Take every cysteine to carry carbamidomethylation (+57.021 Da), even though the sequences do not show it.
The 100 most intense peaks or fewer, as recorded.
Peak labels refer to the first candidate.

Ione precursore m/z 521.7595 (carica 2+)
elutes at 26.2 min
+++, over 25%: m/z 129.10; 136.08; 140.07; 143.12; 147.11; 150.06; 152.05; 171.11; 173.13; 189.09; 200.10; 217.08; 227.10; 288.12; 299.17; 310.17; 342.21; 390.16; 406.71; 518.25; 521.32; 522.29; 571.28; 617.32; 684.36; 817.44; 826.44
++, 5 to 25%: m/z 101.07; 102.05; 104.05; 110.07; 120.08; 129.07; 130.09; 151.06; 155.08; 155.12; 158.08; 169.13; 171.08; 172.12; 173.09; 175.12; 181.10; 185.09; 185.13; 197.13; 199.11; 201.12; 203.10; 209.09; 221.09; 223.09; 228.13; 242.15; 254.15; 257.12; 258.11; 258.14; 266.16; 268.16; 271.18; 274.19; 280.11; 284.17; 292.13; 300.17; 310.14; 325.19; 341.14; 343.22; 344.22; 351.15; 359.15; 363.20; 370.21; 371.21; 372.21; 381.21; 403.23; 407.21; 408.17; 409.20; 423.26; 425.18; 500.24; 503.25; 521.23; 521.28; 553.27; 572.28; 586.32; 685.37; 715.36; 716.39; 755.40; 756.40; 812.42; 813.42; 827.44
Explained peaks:
* 147.11 = y1+
* 284.17 = y2+
* 500.24 = y4+
* 571.28 = y5+
* 684.36 = y6+
* 755.40 = y7+
* 826.44 = y8+
* 217.08 = b2+
* 288.12 = b3+
* 359.15 = b4+
* 129.10 = y1-H2O+
* 130.09 = y1-NH3+
* 266.16 = y2-H2O+
* 553.27 = y5-H2O+
* 341.14 = b4-H2O+
* 189.09 = a2+
* 258.11 = int DAA
* 425.18 = int ASEH
* 102.05 = Imm-E
* 110.07 = Imm-H
* 572.28 = y5+ isotope
* 685.37 = y6+ isotope
* 756.40 = y7+ isotope
* 827.44 = y8+ isotope
Sequence: TDAAIASEHK
Match confidence: high
Alternatives: none
Theoretical neutral mass: 1041.5091 Da
Precursor error: -4.4 ppm
Cleavages seen: 7 of 9
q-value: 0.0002
From protein: Protein disulfide-isomerase (LOC116295368, A0A6P8I2E5)

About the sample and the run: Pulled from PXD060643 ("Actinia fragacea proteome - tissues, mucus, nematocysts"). The sample was taken from Actinia fragacea. Conditions of this sample: extract: SDT buffer protein extract, trypsin digest. Proteolytic enzyme: trypsin. Spectra from Q Exactive HF.